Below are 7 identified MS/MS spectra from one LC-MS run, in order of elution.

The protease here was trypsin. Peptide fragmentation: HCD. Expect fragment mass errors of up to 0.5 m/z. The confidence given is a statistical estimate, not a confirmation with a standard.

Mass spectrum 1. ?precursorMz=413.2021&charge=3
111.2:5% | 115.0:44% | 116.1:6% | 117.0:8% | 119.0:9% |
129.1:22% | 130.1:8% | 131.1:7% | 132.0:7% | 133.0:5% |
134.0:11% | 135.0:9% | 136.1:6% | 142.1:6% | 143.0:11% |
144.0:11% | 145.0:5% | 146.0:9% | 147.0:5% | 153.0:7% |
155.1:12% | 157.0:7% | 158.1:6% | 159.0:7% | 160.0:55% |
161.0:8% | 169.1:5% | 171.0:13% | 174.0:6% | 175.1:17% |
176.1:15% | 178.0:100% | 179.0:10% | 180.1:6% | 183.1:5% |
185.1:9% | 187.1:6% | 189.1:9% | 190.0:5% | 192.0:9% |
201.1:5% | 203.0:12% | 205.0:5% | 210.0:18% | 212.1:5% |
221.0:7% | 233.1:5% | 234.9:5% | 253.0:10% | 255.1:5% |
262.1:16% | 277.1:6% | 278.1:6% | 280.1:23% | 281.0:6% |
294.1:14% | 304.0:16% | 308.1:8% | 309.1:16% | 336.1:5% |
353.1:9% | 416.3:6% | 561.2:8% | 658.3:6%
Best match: NPDRPPGAEER, good
Bond coverage: 5 of 10
Annotated peaks: 175.1: y1; 304.0: y2; 561.2: y5; 658.3: y6; 212.1: b2; 309.1: b3-H2O

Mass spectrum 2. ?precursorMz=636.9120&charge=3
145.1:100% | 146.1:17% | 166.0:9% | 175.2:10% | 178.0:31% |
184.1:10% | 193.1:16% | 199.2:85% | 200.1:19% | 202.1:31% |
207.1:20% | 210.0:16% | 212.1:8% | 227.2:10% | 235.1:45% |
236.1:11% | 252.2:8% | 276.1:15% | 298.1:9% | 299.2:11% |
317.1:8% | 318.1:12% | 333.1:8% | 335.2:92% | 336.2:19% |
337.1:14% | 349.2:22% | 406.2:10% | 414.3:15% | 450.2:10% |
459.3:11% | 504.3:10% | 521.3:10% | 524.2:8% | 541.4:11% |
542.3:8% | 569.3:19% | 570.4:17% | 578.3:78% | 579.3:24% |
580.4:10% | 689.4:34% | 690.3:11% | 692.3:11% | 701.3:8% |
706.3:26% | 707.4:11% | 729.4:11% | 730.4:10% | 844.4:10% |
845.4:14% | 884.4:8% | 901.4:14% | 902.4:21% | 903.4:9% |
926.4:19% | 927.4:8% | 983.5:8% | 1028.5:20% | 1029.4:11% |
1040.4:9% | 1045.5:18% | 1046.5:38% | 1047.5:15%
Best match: FSC(+57.02)HC(+57.02)YQGYQGADC(+57.02)R, firm
Bond coverage: 11 of 14
Annotated peaks: 175.2: y1; 335.2: y2; 450.2: y3; 521.3: y4; 578.3: y5; 706.3: y6; 926.4: y8; 689.4: y11(2+); 235.1: b2; 692.3: b5; 983.5: b7; 1040.4: b8; 318.1: y2-NH3; 207.1: a2; 504.3: y4-NH3 or a4; 579.3: y5+i; 707.4: y6+i; 927.4: y8+i

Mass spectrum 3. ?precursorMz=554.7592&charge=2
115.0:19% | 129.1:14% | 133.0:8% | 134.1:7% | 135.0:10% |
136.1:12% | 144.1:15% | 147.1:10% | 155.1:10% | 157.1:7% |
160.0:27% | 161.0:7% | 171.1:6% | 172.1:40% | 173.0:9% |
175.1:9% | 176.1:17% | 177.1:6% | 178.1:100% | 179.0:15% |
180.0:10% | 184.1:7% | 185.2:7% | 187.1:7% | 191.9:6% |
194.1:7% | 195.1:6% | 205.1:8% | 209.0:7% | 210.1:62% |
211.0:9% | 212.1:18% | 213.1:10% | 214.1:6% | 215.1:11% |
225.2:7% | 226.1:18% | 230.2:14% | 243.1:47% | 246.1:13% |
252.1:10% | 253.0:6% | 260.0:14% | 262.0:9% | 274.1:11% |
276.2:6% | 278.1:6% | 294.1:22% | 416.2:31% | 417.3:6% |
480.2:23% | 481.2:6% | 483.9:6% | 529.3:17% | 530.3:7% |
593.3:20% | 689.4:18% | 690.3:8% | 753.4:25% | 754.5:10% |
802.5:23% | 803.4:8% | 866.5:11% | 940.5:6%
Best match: NGAIC(+57.02)IGEM(+15.99)K, firm
Bond coverage: 7 of 9
Annotated peaks: 147.1: y1; 294.1: y2; 480.2: y4; 593.3: y5; 753.4: y6; 866.5: y7; 172.1: b2; 243.1: b3; 129.1: y1-H2O; 276.2: y2-H2O; 155.1: b2-NH3; 225.2: b3-H2O; 226.1: b3-NH3; 144.1: a2; 215.1: a3; 481.2: y4+i; 754.5: y6+i

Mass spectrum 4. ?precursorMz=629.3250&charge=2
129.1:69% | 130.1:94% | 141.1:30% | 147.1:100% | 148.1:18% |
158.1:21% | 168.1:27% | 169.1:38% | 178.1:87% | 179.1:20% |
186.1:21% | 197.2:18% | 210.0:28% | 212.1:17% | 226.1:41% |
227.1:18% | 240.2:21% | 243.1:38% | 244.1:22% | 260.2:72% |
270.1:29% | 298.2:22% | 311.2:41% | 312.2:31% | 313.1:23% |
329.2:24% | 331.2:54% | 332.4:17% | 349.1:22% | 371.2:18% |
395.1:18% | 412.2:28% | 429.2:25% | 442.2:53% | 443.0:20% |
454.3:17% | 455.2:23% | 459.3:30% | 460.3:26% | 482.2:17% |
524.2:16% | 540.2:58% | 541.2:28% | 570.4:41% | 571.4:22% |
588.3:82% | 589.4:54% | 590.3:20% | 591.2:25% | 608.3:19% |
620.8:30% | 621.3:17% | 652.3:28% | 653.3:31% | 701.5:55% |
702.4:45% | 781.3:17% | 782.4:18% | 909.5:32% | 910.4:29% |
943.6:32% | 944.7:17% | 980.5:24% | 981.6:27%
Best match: QGENQIEQALK, firm
Bond coverage: 9 of 10
Annotated peaks: 147.1: y1; 260.2: y2; 331.2: y3; 459.3: y4; 588.3: y5; 701.5: y6; 943.6: y8; 186.1: b2; 429.2: b4; 129.1: y1-H2O; 168.1: b2-H2O; 169.1: b2-NH3; 298.2: b3-NH3; 412.2: b4-NH3; 652.3: b6-H2O; 781.3: b7-H2O; 782.4: b7-NH3; 909.5: b8-H2O; 980.5: b9-H2O; 158.1: a2; 944.7: y8+i

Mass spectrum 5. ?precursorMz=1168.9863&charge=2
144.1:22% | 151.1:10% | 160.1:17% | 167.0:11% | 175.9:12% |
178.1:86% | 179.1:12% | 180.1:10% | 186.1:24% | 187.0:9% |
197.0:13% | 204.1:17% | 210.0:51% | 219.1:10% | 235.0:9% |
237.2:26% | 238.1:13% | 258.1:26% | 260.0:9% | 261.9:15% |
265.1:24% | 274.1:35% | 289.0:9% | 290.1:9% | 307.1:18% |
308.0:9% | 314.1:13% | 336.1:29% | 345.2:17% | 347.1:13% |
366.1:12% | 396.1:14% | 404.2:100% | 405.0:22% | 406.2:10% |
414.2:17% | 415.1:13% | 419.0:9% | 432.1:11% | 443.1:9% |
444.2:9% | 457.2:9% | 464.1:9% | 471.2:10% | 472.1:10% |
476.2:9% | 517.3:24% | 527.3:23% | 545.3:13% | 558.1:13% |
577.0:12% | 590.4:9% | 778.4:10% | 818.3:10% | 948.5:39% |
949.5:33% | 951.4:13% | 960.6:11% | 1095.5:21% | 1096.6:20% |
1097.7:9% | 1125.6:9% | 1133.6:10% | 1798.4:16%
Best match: TYAAGC(+57.02)EEC(+57.02)TVFPC(+57.02)SSIPC(+57.02)K, good
Bond coverage: 8 of 19
Annotated peaks: 307.1: y2; 404.2: y3; 517.3: y4; 948.5: y8; 1095.5: y9; 265.1: b2; 336.1: b3; 464.1: b5; 289.0: y2-H2O; 290.1: y2-NH3; 237.2: a2; 405.0: y3+i

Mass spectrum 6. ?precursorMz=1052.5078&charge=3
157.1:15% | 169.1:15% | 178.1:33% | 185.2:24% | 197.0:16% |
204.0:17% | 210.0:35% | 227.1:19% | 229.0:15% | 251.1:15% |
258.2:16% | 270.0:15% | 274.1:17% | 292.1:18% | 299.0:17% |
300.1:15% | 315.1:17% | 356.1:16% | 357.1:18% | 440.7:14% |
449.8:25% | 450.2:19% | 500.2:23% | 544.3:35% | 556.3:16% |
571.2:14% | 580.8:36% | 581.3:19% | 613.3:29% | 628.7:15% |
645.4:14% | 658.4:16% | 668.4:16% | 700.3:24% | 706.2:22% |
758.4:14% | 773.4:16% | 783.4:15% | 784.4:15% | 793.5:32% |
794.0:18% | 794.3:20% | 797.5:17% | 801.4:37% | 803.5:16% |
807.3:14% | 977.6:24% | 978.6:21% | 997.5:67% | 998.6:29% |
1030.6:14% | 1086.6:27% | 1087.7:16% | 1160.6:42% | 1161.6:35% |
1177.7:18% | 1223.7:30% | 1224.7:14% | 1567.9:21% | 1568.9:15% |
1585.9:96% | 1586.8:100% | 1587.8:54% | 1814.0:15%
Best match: SPEEGAETPVYLALLPSDAEGPHGEFVSEK, good
Bond coverage: 10 of 29
Annotated peaks: 1086.6: y10; 1585.9: y15; 793.5: y15(2+); 185.2: b2; 500.2: b5; 571.2: b6; 700.3: b7; 801.4: b8; 449.8: b9(2+); 997.5: b10; 1160.6: b11; 580.8: b11(2+); 258.2: y2-H2O; 783.4: b8-H2O; 157.1: a2; 773.4: a8; 1087.7: y10+i; 1161.6: b11+i; 1586.8: y15+i

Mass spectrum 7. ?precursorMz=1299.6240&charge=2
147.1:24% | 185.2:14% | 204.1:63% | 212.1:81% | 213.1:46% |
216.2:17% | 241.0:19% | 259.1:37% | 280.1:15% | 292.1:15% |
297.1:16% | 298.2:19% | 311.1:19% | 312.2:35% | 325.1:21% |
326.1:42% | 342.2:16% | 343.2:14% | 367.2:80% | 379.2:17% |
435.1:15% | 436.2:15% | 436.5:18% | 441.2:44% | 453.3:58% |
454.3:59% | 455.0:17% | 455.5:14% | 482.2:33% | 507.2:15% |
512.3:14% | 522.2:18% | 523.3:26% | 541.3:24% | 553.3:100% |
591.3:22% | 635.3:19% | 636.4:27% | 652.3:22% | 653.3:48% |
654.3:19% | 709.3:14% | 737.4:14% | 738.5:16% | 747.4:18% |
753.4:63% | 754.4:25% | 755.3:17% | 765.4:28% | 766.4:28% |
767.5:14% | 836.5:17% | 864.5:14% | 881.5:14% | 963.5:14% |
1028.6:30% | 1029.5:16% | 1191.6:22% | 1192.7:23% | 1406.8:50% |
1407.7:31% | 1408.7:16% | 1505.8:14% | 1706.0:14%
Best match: (-17.03)-QAEEPNLQSLVSQYFQTVADYGK, firm
Bond coverage: 15 of 22
Annotated peaks: 147.1: y1; 204.1: y2; 367.2: y3; 482.2: y4; 553.3: y5; 753.4: y7; 881.5: y8; 1028.6: y9; 1191.6: y10; 1406.8: y12; 1505.8: y13; 1706.0: y15; 312.2: b3; 441.2: b4; 765.4: b7; 1192.7: b11; 864.5: y8-NH3; 747.4: b7-H2O; 963.5: b9-NH3; 737.4: a7; 635.3: y6-NH3 or b6-NH3; 652.3: b6 or y6; 754.4: y7+i; 1029.5: y9+i